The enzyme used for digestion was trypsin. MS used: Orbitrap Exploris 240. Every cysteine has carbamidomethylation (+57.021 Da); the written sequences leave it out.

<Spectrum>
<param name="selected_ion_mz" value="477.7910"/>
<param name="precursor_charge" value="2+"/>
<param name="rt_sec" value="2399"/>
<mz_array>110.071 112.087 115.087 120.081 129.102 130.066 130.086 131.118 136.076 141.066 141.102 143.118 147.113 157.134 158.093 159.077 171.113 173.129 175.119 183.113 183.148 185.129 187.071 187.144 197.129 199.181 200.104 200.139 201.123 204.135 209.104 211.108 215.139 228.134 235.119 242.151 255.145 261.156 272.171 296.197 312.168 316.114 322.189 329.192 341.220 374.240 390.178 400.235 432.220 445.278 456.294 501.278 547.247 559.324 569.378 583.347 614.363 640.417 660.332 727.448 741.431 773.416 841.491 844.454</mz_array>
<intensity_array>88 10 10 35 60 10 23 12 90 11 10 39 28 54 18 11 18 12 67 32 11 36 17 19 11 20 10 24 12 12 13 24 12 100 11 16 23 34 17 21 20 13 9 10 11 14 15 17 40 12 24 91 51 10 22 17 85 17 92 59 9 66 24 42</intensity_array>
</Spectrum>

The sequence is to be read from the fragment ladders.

The 2+ precursor ion, m/z 477.7910, has neutral mass 953.567 Da.

Starting from water plus a proton (19.018), the y series reads from the C-terminus:
y1 175.119: +156.101 = R
y2 272.171: +97.052 = P
y3 329.192: +57.021 = G
y4 400.235: +71.043 = A
y5 501.278: +101.043 = T
y6 614.363: +113.085 = L/I
y7 727.448: +113.085 = L/I
y8 841.491: +114.043 = N
MH+ exceeds the last y ion by 113.08, corresponding to L/I

From a start of one proton (1.007), the b ions read from the N-terminal end:
b2 228.134: +227.127 = perhaps A + R, or L/I + N, or Q + V (order unknown)
b3 341.220: +113.086 = L/I

Peptide: LNIITAGPR | calculated mass: 953.566 Da. These steps cannot tell L from I.

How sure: 99%
What each peak is: 112.087 [immonium R-NH3] | 158.093 [y1-NH3] | 175.119 [y1] | 200.139 [a2] | 211.108 [b2-NH3] | 228.134 [b2] | 255.145 [y2-NH3] | 272.171 [y2] | 312.168 [y3-NH3] | 329.192 [y3] | 341.220 [b3] | 400.235 [y4] | 501.278 [y5] | 614.363 [y6] | 727.448 [y7] | 841.491 [y8]
Likely co-fragmented peptide: ADEALALPR (2+), giving 187.071 [b2] | 316.114 [b3] | 456.294 [y4] | 569.378 [y5] | 640.417 [y6]